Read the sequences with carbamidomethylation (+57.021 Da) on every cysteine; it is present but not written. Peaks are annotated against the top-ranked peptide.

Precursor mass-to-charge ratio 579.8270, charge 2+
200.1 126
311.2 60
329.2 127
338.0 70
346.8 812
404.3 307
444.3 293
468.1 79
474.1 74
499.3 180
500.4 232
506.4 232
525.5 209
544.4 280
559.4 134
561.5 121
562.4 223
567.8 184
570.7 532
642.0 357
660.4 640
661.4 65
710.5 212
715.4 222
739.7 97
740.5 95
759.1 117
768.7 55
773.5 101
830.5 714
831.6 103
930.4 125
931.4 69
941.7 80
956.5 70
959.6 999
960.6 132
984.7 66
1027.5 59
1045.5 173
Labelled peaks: b2+ 200.1; b3-H2O+ 311.2; b3+ 329.2; y4+ 444.3; b5+ 499.3; y10++ 544.4; y5+ 559.4; p-H2O++ 570.7; y6+ 660.4; y6+ M+1 661.4; b7+ 715.4; y7+ 773.5; y8+ 830.5; y8+ M+1 831.6; a10+ 956.5; y9+ 959.6; y9+ M+1 960.6; b10+ 984.7
Matches:
  AKEGITDGLVR: confident, 99%
Modified residues: none; Chemical formula: C49H87N15O17; Calculated monoisotopic mass: 1157.6404 Da; Intensity explained: 55%; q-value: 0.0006; Protein: Cystathionine gamma-synthase (metB, A0A0H3K724); Protein's organism: Staphylococcus aureus; Precursor neutral mass: 1157.639 Da; Order not shown by the fragments: G8-V10

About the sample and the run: The analysed material came from Staphylococcus aureus subsp. aureus str. Newman. Sample conditions: strain: Newman; material: cells; medium: chemically defined medium without methionine; treatment: methionine addition after methionine deprivation; dose: 10 mM methionine. Digestion was done with trypsin. The fragment scans are low resolution (about ±0.5 m/z).